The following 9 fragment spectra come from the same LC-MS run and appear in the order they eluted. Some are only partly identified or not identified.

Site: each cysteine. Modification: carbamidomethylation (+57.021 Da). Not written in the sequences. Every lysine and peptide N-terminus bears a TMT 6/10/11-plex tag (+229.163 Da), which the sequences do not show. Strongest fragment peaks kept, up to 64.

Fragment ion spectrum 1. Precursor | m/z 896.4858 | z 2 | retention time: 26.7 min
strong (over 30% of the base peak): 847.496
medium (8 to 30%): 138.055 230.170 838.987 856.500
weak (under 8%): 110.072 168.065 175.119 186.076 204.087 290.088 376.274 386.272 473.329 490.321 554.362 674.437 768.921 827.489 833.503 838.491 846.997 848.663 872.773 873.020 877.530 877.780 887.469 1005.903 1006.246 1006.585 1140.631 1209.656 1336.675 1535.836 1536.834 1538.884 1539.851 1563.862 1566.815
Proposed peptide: RVS(ph)GSGGHAAINK
Estimated confidence: 95%
PTMs: phosphorylation on S3
Order taken from the database: V2-S3, G4-A9, A10-I11
Peaks accounted for: Imm-H = 110.072; cleaved tag = 230.170; y1 = 376.274; b1 = 386.272; y2 = 490.321; b3-98 = 554.362; y4 = 674.437; precursor-98^2 = 847.496; precursor-18^2 = 887.469; y10 = 1140.631; y11-98 = 1209.656

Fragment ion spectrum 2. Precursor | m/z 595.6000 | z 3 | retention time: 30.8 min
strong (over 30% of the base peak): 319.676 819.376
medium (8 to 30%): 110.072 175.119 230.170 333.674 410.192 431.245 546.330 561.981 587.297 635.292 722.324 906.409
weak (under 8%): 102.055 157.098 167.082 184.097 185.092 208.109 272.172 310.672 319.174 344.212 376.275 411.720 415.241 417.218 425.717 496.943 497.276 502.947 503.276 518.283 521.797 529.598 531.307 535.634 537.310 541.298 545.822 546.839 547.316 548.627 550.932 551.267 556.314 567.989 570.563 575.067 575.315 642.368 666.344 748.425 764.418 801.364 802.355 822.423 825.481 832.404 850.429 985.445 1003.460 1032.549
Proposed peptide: NSSS(ph)PPSPSSMNQR
Estimated confidence: 95%
Alternative assignments: NSS(ph)SPPSPSSMNQR, probability 5%
Too few site-determining ions to place the modification firmly.
PTMs: phosphorylation on S4
Order taken from the database: S3-P5, S10-M11, N12-Q13
Peaks accounted for, taking the likeliest candidate: y1 = 175.119; cleaved tag = 230.170; b1 = 344.212; y7^2 = 410.192; y3 = 417.218; b2 = 431.245; b4-98 = 587.297; y5 = 635.292; y6 = 722.324; y7-18 = 801.364; y7-17 = 802.355; y7 = 819.376; y8 = 906.409; y9-18 = 985.445; y9 = 1003.460

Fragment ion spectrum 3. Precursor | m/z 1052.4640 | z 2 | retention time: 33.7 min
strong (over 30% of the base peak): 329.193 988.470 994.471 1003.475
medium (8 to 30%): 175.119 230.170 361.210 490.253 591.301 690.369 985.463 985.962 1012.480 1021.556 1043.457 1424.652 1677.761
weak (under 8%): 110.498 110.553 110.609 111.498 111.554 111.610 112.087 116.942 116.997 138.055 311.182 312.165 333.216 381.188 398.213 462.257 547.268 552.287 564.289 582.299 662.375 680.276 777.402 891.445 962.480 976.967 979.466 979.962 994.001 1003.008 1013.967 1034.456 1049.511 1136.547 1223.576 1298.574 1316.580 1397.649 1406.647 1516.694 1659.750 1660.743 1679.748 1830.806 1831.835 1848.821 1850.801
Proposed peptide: METVSNASSSSNPSS(ph)PGR
Estimated confidence: 98%
PTMs: phosphorylation on S15
Order taken from the database: S11-N12, P13-S15, P16-G17
Peaks accounted for: Imm-R-17 = 112.087; y1 = 175.119; cleaved tag = 230.170; y3-18 = 311.182; y3-17 = 312.165; y3 = 329.193; a1 = 333.216; b1 = 361.210; y4-98 = 398.213; a2 = 462.257; b2 = 490.253; y6-98 = 582.299; b3 = 591.301; a4 = 662.375; y6 = 680.276; b4 = 690.369; b5 = 777.402; b6 = 891.445; b7 = 962.480; precursor-98^2 = 1003.475; precursor-18^2 = 1043.457; b8 = 1049.511; b9 = 1136.547; b10 = 1223.576; y14-98 = 1316.580; b12-18 = 1406.647; b12 = 1424.652; y16-98 = 1516.694; b15-98 = 1677.761; b17-98 = 1831.835

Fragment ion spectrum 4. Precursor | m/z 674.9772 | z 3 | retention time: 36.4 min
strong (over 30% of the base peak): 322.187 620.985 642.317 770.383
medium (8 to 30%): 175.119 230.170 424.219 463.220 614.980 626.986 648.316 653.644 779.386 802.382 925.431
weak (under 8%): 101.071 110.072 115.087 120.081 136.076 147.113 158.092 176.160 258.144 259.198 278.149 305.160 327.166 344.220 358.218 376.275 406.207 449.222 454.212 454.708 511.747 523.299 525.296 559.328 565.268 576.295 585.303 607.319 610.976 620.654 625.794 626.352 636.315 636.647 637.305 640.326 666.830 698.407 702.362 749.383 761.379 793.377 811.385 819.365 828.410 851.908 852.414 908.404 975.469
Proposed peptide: SLERPSSSAS(ph)M(ox)AGDFR
Estimated confidence: 35%
Alternative assignments: SLERPSSS(ph)ASM(ox)AGDFR, probability 20%; SLERPSS(ph)SASM(ox)AGDFR, probability 20%; SLERPS(ph)SSASM(ox)AGDFR, probability 10%
Too few site-determining ions to place the modification firmly.
Peaks accounted for, taking the likeliest candidate: Imm-F = 120.081; y1-17 = 158.092; y1 = 175.119; cleaved tag = 230.170; y2-17 = 305.160; y2 = 322.187; b4^2 = 358.218; b3 = 559.328; y5 = 565.268; b10-98^2 = 607.319; precursor-98^3 = 642.317; precursor-64^3 = 653.644; b4-17 = 698.407; b14-98^2 = 802.382

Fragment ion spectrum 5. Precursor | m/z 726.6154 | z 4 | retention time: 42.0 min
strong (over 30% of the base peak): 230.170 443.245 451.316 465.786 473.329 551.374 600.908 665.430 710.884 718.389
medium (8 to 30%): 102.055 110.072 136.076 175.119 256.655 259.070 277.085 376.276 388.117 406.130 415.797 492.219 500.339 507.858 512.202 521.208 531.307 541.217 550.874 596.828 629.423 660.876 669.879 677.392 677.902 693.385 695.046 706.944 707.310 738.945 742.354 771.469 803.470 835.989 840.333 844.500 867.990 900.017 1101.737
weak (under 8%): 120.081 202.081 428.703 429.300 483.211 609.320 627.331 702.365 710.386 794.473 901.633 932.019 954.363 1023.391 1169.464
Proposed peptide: SGS(ph)PSDNSGAEEM(ox)EVSLAKPK
Estimated confidence: 85%
Alternative assignments: S(ph)GSPSDNSGAEEM(ox)EVSLAKPK, probability 10%
Too few site-determining ions to place the modification firmly.
PTMs: phosphorylation on S3 and oxidation on M13
Order taken from the database: S1-S3, P4-D6, N7-S8, G9-A10
Peaks accounted for, taking the likeliest candidate: Imm-E = 102.055; internal NS = 202.081; cleaved tag = 230.170; internal EM(ox) = 277.085; y1 = 376.276; internal EEM(ox)-18 = 388.117; internal EEM(ox) = 406.130; y3^2 = 415.797; internal AK = 429.300; b3-98 = 443.245; y4^2 = 451.316; y2 = 473.329; y5^2 = 507.858; b3 = 541.217; y6^2 = 551.374; y7^2 = 600.908; b5-98 = 627.331; internal SLAK = 629.423; y8^2 = 665.430; y9-64^2 = 706.944; y9^2 = 738.945; b6-98 = 742.354; y10-64^2 = 771.469; y10^2 = 803.470; y11-64^2 = 835.989; b6 = 840.333; y11^2 = 867.990; y13-64^2 = 900.017; y13^2 = 932.019; b8-18 = 1023.391; y6 = 1101.737; b10 = 1169.464

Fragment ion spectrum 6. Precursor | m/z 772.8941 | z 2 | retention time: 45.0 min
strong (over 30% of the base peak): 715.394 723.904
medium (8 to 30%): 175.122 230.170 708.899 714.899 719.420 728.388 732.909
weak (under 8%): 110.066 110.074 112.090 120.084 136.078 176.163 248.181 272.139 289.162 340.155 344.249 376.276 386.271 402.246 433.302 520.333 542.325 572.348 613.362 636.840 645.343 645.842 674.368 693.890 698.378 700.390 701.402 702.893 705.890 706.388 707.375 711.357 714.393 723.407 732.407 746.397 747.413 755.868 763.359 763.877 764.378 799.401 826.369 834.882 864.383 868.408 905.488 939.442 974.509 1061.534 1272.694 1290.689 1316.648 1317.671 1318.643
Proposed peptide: RSS(ph)ADFGLLNR
Estimated confidence: 90%
Alternative assignments: RS(ph)SADFGLLNR, probability 10%
Too few site-determining ions to place the modification firmly.
PTMs: phosphorylation on S3
Order taken from the database: S2-S3, A4-D5, G7-L8
Peaks accounted for, taking the likeliest candidate: Imm-F = 120.084; y1 = 175.122; cleaved tag = 230.170; y2-17 = 272.139; y2 = 289.162; b1 = 386.271; y3 = 402.246; b3-98 = 542.325; y5 = 572.348; b4-98 = 613.362; b10-98^2 = 636.840; y6 = 719.420; precursor-98^2 = 723.904; b5-98 = 728.388; precursor-18^2 = 763.877; precursor-17^2 = 764.378; b5 = 826.369; y8 = 905.488; y9-98 = 974.509; y10-98 = 1061.534; b10-98 = 1272.694

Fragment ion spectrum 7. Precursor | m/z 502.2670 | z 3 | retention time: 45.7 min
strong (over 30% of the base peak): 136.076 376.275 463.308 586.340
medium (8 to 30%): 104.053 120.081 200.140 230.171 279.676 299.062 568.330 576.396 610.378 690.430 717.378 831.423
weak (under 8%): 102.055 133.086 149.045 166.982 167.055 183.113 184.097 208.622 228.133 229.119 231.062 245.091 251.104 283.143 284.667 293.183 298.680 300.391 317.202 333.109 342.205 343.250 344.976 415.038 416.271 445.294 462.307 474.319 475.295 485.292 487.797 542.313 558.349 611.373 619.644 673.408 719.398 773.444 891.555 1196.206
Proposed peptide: SVS(ph)TMNLSK
Estimated confidence: 85%
Alternative assignments: SVST(ph)MNLSK, probability 15%
Too few site-determining ions to place the modification firmly.
PTMs: phosphorylation on S3
Order taken from the database: S3-M5
Peaks accounted for, taking the likeliest candidate: Imm-M = 104.053; internal NL-28 = 200.140; internal NL = 228.133; cleaved tag = 230.171; b1 = 317.202; y1 = 376.275; b2 = 416.271; y2-18 = 445.294; y2 = 463.308; b3-98 = 485.292; y3 = 576.396; b4-98 = 586.340; y4-17 = 673.408; y4 = 690.430; b5-98 = 717.378; b6-98 = 831.423

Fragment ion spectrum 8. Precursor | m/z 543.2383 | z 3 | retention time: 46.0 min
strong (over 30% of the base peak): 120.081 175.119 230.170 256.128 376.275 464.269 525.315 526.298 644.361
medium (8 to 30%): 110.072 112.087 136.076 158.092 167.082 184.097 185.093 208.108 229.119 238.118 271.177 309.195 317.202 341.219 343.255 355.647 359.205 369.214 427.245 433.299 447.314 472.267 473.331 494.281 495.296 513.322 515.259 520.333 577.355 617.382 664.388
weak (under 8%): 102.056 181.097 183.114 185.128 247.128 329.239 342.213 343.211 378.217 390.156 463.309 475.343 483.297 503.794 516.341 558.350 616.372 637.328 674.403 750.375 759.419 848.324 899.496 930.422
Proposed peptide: SFISSS(ph)PSS(ph)PSR
Estimated confidence: 55%
Alternative assignments: SFISSS(ph)PS(ph)SPSR, probability 30%; SFISS(ph)SPSS(ph)PSR, probability 5%
Too few site-determining ions to place the modification firmly.
Peaks accounted for, taking the likeliest candidate: Imm-R-17 = 112.087; Imm-F = 120.081; y1-17 = 158.092; y1 = 175.119; cleaved tag = 230.170; b1 = 317.202; y6^2 = 355.647; y3 = 359.205; y7-98^2 = 390.156; b2 = 464.269; y5-98 = 515.259; b3 = 577.355; b4 = 664.388

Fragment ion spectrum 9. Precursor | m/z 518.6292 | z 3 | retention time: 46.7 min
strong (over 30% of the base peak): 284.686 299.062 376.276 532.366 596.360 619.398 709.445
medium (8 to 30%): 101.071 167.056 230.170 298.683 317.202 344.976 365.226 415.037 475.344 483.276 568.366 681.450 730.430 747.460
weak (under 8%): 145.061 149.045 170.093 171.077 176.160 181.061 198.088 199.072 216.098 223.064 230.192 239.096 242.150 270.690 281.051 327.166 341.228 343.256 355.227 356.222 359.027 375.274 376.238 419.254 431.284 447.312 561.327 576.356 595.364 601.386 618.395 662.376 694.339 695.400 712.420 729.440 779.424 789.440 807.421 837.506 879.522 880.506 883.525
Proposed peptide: SPS(ph)LLQSGVK
Estimated confidence: 98%
PTMs: phosphorylation on S3
Order taken from the database: P2-L4
Peaks accounted for: Imm-Q = 101.071; internal SG = 145.061; internal QS-18 = 198.088; internal QS = 216.098; cleaved tag = 230.170; internal LQ = 242.150; b1 = 317.202; y5-18^2 = 365.226; y1 = 376.276; y2 = 475.344; b3-98 = 483.276; y3 = 532.366; b4-98 = 596.360; y4-18 = 601.386; y4 = 619.398; b4 = 694.339; b5-98 = 709.445; y5-18 = 729.440; y5-17 = 730.430; y5 = 747.460; a5 = 779.424; b5 = 807.421; b6-98 = 837.506

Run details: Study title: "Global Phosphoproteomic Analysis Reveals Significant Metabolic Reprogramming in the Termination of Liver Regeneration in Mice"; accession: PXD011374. This sample is of Mus musculus origin. The protease used was trypsin. Mass spectrometer Q Exactive Plus, fragmentation HCD.